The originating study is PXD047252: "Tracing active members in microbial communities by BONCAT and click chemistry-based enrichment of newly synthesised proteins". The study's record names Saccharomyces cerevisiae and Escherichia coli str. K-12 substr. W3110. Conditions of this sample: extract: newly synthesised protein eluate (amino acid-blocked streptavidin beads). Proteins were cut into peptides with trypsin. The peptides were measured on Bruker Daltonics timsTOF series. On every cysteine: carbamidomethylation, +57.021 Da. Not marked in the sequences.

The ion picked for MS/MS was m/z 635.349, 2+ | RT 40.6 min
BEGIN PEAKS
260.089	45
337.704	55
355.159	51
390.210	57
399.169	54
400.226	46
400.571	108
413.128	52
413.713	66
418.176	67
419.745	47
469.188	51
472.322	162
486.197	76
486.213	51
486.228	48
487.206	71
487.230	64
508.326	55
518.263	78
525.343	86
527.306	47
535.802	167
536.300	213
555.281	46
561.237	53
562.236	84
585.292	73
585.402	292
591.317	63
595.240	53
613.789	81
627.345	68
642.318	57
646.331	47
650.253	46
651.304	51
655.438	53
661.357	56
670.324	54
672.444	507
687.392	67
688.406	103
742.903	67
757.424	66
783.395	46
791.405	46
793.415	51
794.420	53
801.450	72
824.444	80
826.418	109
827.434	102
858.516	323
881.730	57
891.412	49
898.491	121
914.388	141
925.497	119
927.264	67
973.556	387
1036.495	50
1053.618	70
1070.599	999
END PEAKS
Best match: AQPDWSIALLR
Confidence: 0.99
Chemical formula: C58H92N16O16
Share of listed intensity explained: 48%
Backbone bonds with an ion: 6 of 10
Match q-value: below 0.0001
Protein match: UDP-glucose 4-epimerase (galE, P09147)
Protein positions: 166-176
Protein's organism: Escherichia coli
Neutral mass: 1268.683 Da
Interpreted peaks:
| m/z | ion |
|---|---|
| 472.322 | y4 |
| 585.402 | y5 |
| 672.444 | y6 |
| 858.516 | y7 |
| 973.556 | y8 |
| 1070.599 | y9 |
| 535.802 | y9++ |
| 591.317 | y10-NH3++ |
| 399.169 | int. PDW |
| 486.197 | int. PDWS |
| 536.300 | y9++ isotope |